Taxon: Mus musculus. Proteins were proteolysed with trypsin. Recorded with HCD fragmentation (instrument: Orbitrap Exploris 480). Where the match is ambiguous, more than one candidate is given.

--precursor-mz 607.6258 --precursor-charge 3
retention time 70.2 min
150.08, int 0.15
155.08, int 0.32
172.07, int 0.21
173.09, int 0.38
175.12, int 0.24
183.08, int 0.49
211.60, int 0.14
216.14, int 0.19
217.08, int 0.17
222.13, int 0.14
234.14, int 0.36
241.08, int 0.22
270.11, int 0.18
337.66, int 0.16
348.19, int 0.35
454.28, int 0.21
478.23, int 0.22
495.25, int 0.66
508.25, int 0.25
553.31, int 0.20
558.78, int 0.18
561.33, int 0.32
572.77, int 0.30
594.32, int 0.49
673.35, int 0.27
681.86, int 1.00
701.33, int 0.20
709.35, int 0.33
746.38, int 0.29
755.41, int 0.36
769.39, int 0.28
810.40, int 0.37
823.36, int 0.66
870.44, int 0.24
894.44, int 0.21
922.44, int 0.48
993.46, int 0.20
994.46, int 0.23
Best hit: EAEEPREVATDVFNSK, confident, 99%
PTMs: none | Formula: C77H121N21O30 | Monoisotopic mass: 1819.8588 Da | Error: -1.8 ppm | Matched intensity: 63% | Backbone bonds with an ion: 8 of 15 | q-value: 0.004 | Source protein: Tumor necrosis factor alpha-induced protein 8 (Tnfaip8, Q921Z5) | Precursor neutral mass: 1819.856 Da | Residues whose order the peaks leave open: E1-E3, P5-A9, S15-K16
Fragment assignments: 173.09 -> a2; 183.08 -> b2-H2O; 216.14 -> y2-H2O; 217.08 -> int TD; 234.14 -> y2; 348.19 -> y3; 478.23 -> y4-NH3; 495.25 -> y4; 553.31 -> int PREVA; 594.32 -> y5; 673.35 -> y12-NH3++; 681.86 -> y12++; 709.35 -> y6; 746.38 -> y13++; 810.40 -> y7; 823.36 -> b7-H2O; 922.44 -> b8-H2O; 993.46 -> b9-H2O; 994.46 -> b9-NH3